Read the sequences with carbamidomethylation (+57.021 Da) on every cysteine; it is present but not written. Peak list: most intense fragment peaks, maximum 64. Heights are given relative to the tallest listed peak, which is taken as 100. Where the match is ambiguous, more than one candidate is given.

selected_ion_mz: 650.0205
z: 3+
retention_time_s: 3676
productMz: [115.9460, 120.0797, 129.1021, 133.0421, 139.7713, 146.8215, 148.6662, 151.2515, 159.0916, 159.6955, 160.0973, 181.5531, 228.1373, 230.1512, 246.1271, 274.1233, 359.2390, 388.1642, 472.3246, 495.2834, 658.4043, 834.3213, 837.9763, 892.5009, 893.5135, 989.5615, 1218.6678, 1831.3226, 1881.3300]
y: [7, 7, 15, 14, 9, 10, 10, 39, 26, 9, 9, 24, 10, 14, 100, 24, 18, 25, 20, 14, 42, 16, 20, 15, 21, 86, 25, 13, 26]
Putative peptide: CINITKQTPSFWILAR
Certainty: high
Modified residues: only the fixed ones
Elemental formula: C89H142N24O23S
Theoretical neutral mass: 1947.0400 Da
Mass error: -0.2 ppm
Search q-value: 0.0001
Protein's organism: Homo sapiens
Order taken from the database: C1-I2, I4-K6, Q7-T8, S10-F11, L14-R16
Fragment assignments:
mz,ion
120.0797,immonium F
133.0421,a1+
159.0916,immonium W
230.1512,internal TK
246.1271,a2+
274.1233,b2+
359.2390,y3+
388.1642,b3+
472.3246,y4+
495.2834,y8++
658.4043,y5+
837.9763,y14++
892.5009,y7+
989.5615,y8+
1218.6678,y10+

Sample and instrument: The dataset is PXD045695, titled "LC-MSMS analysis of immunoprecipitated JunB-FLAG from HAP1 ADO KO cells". Sample origin: Homo sapiens. Experimental condition: strain: HAP1; material: cells; genotype: ADO knockout, transfected with JUNB-FLAG plasmid; health: chronic myelogenous leukemia derived cell line; treatment: non-targeting control siRNA; dose: 25 nM siRNA; medium: IMDM; extract: JUNB-FLAG immunoprecipitation (Flag-Trap), Arg-C digest. Note that the data were acquired on Orbitrap Eclipse with HCD fragmentation.